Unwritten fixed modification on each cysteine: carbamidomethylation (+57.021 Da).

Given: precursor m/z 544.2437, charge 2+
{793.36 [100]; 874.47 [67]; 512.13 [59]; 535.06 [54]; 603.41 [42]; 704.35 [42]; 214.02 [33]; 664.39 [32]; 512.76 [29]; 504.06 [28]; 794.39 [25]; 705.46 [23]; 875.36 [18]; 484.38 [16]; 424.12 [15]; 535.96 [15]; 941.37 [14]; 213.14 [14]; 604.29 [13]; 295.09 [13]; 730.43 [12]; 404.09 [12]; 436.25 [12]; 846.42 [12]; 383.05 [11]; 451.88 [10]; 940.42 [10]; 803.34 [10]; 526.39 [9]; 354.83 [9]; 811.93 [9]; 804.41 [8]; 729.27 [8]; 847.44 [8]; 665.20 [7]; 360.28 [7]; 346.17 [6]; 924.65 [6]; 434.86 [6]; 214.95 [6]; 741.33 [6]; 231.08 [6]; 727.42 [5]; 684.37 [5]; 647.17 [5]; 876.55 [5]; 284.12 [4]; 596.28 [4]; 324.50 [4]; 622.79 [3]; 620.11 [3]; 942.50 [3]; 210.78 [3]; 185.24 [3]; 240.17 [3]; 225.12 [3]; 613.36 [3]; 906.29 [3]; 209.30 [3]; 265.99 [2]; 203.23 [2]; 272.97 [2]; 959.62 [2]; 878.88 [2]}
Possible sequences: {"FM[Oxidation]ELM[Oxidation]QEK": "almost certain, 99%"}
Molecular formula: C46H74N10O16S2; Monoisotopic mass: 1086.4726 Da; Matched intensity: 32%; Cleavages seen: 5 of 7; Protein: Golgin subfamily A member 2 (GOLGA2, Q08379); Protein positions: 812-819; Organism: Homo sapiens
Matched peaks: {"b2": 295.09, "y3": 404.09, "b3": 424.12, "prec-H2O++": 535.06, "y5": 664.39, "y5 13C": 665.20, "b5": 684.37, "y6": 793.36, "y6 13C": 794.39, "y7": 940.42, "b7": 941.37, "b7 13C": 942.50}

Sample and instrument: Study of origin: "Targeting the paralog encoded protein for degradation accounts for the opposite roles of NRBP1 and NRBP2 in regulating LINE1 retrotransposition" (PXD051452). The material is from Homo sapiens. Conditions of this sample: strain: MCF-7; material: cells; extract: immunoprecipitate, in-gel trypsin digest. The peptides come from proteins digested with trypsin. Fragment masses are of low resolution, good to about 0.5 m/z.